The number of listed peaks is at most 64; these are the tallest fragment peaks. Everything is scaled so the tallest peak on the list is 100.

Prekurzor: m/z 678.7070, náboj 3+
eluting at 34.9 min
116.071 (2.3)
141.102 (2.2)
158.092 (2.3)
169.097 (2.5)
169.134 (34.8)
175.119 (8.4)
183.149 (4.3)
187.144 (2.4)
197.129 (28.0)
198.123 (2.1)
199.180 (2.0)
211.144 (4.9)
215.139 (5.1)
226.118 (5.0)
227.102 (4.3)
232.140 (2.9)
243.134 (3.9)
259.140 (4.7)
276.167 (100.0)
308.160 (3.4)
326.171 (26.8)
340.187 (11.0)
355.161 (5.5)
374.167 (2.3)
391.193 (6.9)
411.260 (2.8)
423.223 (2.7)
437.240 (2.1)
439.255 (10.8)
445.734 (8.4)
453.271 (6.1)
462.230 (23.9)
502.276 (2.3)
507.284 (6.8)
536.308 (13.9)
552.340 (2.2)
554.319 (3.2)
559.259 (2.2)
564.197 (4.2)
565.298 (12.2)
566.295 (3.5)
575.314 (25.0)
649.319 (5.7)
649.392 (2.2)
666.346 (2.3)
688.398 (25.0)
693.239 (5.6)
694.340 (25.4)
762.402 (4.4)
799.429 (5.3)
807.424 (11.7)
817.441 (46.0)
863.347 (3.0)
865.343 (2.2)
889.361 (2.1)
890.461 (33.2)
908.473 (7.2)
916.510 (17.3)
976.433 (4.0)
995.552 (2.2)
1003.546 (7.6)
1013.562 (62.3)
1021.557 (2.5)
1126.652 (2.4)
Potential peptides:
1. [Carbamidomethyl]-APEPLELTLPVELLADTR - 70%
Measured neutral mass: 2033.099 Da
Explained peaks:
  276.167 y2
  1013.562 y9
  817.441 y7
  169.134 int. PV-CO
  890.461 b8-H2O
  197.129 int. PV
  326.171 int. PVE
  694.340 b6
  575.314 y5
  688.398 y6
  462.230 y4
  916.510 y8
  565.298 b5
  807.424 b7
  340.187 int. EPL
  439.255 int. LPVE
  175.119 y1
  1003.546 b9-H2O
  908.473 b8
  391.193 y3
  507.284 y9 2+
  453.271 int. PLEL
  355.161 b3
  799.429 y7-H2O
  215.139 int. LT
  226.118 b2
  211.144 int. PL
  259.140 y2-NH3
  227.102 int. PE
  183.149 int. PL-CO
  243.134 int. LE
  308.160 int. PVE-H2O
  554.319 int. PLELT
  411.260 int. TLPV
  1021.557 b9
  187.144 int. LT-CO
  1126.652 y10
  158.092 y1-NH3
  374.167 y3-NH3
  666.346 a6
  995.552 y9-H2O
  552.340 int. PVELL
  198.123 a2
  437.240 int. PEPL

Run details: The sample was obtained from Homo sapiens. Experimental condition: material: sputum. Cleaved with trypsin. Tandem mass spectra were obtained on Q Exactive HF.